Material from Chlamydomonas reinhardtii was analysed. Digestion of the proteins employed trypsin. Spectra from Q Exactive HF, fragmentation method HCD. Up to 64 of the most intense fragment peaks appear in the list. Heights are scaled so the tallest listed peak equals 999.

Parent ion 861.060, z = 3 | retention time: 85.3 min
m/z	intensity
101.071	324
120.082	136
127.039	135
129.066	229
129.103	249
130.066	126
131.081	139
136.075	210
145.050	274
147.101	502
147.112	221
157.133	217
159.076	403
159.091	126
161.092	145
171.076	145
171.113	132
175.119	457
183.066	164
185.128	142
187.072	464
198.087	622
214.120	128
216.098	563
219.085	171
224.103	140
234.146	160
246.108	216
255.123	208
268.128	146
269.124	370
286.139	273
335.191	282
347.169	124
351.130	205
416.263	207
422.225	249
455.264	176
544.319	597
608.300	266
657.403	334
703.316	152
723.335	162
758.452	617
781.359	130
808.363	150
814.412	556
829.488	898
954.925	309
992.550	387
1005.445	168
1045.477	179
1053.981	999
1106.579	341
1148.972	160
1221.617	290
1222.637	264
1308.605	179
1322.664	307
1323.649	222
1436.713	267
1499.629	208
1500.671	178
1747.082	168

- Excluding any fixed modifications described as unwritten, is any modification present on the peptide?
  None.

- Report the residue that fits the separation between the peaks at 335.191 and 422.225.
  The peaks are 87.034 apart, matching serine (S) with residue mass 87.032.

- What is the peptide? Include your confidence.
  1) GASASTPTSEMPRPNYPNDWSTSK - 99%

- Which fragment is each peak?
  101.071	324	a2
120.082	136	?
127.039	135	?
129.066	229	b2
129.103	249	y1-H2O
130.066	126	?
131.081	139	?
136.075	210	immonium Y
145.050	274	?
147.101	502	?
147.112	221	y1
157.133	217	?
159.076	403	?
159.091	126	immonium W
161.092	145	?
171.076	145	?
171.113	132	?
175.119	457	?
183.066	164	?
185.128	142	?
187.072	464	?
198.087	622	b3-H2O
214.120	128	?
216.098	563	b3
219.085	171	?
224.103	140	?
234.146	160	y2
246.108	216	internal SAS
255.123	208	?
268.128	146	internal STP-H2O
269.124	370	b4-H2O
286.139	273	internal STP
335.191	282	y3
347.169	124	?
351.130	205	?
416.263	207	?
422.225	249	y4
455.264	176	?
544.319	597	?
608.300	266	y5
657.403	334	?
703.316	152	?
723.335	162	y6
758.452	617	?
781.359	130	y13++
808.363	150	?
814.412	556	?
829.488	898	?
954.925	309	y16++
992.550	387	?
1005.445	168	y17++
1045.477	179	y18-NH3++
1053.981	999	y18++
1106.579	341	?
1148.972	160	?
1221.617	290	?
1222.637	264	?
1308.605	179	y11
1322.664	307	?
1323.649	222	?
1436.713	267	?
1499.629	208	?
1500.671	178	?
1747.082	168	?

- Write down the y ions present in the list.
  y1, y2, y3, y4, y5, y6, y11, y13, y16, y17 and y18.

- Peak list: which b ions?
  b2 and b3.